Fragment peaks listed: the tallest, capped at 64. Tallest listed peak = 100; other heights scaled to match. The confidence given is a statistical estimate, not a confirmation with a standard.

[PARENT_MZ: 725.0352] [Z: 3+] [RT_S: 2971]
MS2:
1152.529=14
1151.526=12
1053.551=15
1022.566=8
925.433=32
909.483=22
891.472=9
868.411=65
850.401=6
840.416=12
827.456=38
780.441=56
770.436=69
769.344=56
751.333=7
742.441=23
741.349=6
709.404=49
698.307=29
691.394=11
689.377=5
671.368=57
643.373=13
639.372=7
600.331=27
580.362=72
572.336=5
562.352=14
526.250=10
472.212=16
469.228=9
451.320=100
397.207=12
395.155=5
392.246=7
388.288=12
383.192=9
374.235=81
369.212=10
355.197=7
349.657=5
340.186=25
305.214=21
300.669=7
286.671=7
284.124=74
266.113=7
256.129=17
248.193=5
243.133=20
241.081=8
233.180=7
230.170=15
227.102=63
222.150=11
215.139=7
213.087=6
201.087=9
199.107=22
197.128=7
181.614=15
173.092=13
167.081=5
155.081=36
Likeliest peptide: (tmtpro)-S(ph)PEAVGPELEAEEK(tmtpro)
Confidence: near certain
Other possibilities: none in contention
PTMs: a TMTpro tag on the N-terminus, phosphorylation on S1 and a TMTpro tag on K14
Formula: C79[13C]14H152N17[15N]4O35P
Calculated mass: 2172.0848 Da
Matched intensity: 79%
Bond coverage: 11 of 13
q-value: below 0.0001
Protein match: PWWP domain-containing protein 2A (PWWP2A, Q96N64)
Residues: 81-94
Peak assignments: 155.081 (int(GP)), 173.092 (int(EA-CO)), 199.107 (int(PE-CO)), 201.087 (int(EA)), 215.139 (int(EL-CO)), 227.102 (int(PE)), 243.133 (int(EL)), 266.113 (int(GPE-H2O)), 284.124 (int(GPE)), 305.214 (intact tag), 340.186 (int(PEL)), 383.192 (int(VGPE)), 397.207 (int(PEAV)), 451.320 (y1), 469.228 (int(PELE)), 472.212 (b1), 562.352 (y2-H2O), 580.362 (y2), 600.331 (b3-H3PO4), 671.368 (b4-H3PO4), 691.394 (y3-H2O), 698.307 (b3), 709.404 (y3), 741.349 (a4), 751.333 (b4-H2O), 769.344 (b4), 770.436 (b5-H3PO4), 780.441 (y4), 827.456 (b6-H3PO4), 840.416 (a5), 850.401 (b5-H2O), 868.411 (b5), 891.472 (y5-H2O), 909.483 (y5), 925.433 (b6), 1022.566 (y6), 1053.551 (b8-H3PO4), 1151.526 (b8), 1152.529 (b8 M+1)

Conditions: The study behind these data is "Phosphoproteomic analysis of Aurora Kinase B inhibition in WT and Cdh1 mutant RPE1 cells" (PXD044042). Sample origin: Homo sapiens. Protease: trypsin. Data were collected with HCD fragmentation on Orbitrap Eclipse.